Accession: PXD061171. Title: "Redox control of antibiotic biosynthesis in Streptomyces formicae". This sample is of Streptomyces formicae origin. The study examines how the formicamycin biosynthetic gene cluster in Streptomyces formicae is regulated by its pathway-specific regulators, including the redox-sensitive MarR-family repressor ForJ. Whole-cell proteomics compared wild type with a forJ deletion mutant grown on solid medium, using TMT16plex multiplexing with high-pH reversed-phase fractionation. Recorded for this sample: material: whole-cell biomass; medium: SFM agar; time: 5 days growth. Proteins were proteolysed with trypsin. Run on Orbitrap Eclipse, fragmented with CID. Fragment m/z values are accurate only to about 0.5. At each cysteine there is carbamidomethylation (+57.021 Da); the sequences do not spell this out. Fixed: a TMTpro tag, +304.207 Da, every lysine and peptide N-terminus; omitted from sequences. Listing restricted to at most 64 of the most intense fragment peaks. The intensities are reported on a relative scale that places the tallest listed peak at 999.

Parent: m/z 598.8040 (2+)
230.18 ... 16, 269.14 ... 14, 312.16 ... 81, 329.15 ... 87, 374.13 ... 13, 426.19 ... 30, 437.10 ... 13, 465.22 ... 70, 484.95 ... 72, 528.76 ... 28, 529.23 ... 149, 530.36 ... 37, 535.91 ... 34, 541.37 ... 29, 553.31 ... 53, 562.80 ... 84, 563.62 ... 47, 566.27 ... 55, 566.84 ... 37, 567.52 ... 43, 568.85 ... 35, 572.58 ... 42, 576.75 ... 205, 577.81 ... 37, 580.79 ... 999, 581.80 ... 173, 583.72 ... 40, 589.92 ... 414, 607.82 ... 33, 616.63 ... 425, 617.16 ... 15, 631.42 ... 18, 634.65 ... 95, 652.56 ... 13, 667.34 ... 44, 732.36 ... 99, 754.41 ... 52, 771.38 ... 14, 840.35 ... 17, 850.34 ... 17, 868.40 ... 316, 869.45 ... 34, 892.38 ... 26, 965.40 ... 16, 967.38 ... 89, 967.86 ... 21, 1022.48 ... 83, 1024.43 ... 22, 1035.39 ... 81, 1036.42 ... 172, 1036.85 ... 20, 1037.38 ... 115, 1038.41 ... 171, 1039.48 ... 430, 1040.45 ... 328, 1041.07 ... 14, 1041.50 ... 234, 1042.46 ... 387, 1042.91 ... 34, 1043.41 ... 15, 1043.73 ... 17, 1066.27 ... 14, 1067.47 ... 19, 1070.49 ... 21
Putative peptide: CTTSNPGR (confidence 99%)
Mods: only the fixed ones | Formula: C41[13C]7H82N14[15N]2O17S | Monoisotopic mass: 1195.5940 Da | Error: -0.5 ppm | Share of listed intensity explained: 21% | Bonds covered: 6 of 7 | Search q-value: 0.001 | Taxon: Streptomyces formicae | Precursor neutral mass: 1195.593 Da | Order not fixed by the main ion series: P6-G7
Matched peaks: y3-NH3 at 312.16 | y3 at 329.15 | y4-NH3 at 426.19 | b1 at 465.22 | b2 at 566.27 | p-H2O++ at 589.92 | b3 at 667.34 | y7 at 732.36 | b4 at 754.41 | b5-H2O at 850.34 | b5 at 868.40 | b5 isotope at 869.45 | b7 at 1022.48